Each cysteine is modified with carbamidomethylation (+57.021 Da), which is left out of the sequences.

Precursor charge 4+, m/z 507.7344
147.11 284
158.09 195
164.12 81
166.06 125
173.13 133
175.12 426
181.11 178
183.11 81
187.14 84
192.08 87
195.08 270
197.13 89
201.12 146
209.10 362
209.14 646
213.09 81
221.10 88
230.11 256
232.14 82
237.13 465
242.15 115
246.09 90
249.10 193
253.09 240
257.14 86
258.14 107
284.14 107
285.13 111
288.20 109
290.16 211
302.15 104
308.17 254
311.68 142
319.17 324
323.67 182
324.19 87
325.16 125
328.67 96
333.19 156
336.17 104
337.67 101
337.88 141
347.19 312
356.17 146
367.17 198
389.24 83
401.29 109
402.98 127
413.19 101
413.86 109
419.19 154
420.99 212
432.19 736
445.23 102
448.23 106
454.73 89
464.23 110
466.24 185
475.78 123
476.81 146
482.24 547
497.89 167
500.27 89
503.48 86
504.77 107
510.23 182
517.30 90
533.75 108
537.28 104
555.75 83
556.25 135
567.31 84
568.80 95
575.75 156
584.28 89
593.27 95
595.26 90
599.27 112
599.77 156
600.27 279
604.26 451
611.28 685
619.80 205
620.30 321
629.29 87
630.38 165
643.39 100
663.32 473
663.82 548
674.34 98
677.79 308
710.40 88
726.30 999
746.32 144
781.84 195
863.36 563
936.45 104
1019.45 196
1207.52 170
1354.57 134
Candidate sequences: {"TQHVAHFGMGVHDEYSGR": 0.99}
Calculated monoisotopic mass: 2026.9068 Da | Error: +0.8 ppm | Protein's organism: Aliivibrio salmonicida | Observed mass: 2026.908 Da
Identified fragments:
- 175.12: y1
- 232.14: y2
- 319.17: y3
- 482.24: y4
- 611.28: y5
- 726.30: y6
- 863.36: y7
- 432.19: y7++
- 1019.45: y9
- 510.23: y9++
- 575.75: y10++
- 1207.52: y11
- 604.26: y11++
- 1354.57: y12
- 677.79: y12++
- 746.32: y13++
- 497.89: y13+++
- 781.84: y14++
- 600.27: y16+++
- 230.11: b2
- 367.17: b3
- 466.24: b4
- 537.28: b5
- 674.34: b6
- 337.67: b6++
- 533.75: b10++
- 356.17: b10+++
- 158.09: y1-NH3
- 302.15: y3-NH3
- 464.23: y4-H2O
- 593.27: y5-H2O
- 213.09: b2-NH3
- 448.23: b4-H2O
- 328.67: b6-H2O++
- 503.48: prec-NH3++++
- 181.11: internal AH-CO
- 209.10: internal AH
- 209.14: internal HV-CO
- 237.13: internal HV
- 246.09: internal GMG
- 253.09: internal HD
- 257.14: internal HF-CO
- 285.13: internal HF
- 308.17: internal HVA
- 413.19: internal AHFG
- 445.23: internal HVAH

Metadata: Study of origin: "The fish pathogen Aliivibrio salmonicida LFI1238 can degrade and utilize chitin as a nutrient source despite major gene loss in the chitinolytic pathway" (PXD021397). Taxonomy: Aliivibrio salmonicida LFI1238. Sample conditions: strain: LFI1238; medium: minimal medium with 1% beta-chitin as sole carbon source; time: mid-exponential phase. The digesting enzyme was trypsin. Spectra were acquired by HCD fragmentation; the instrument was Q Exactive.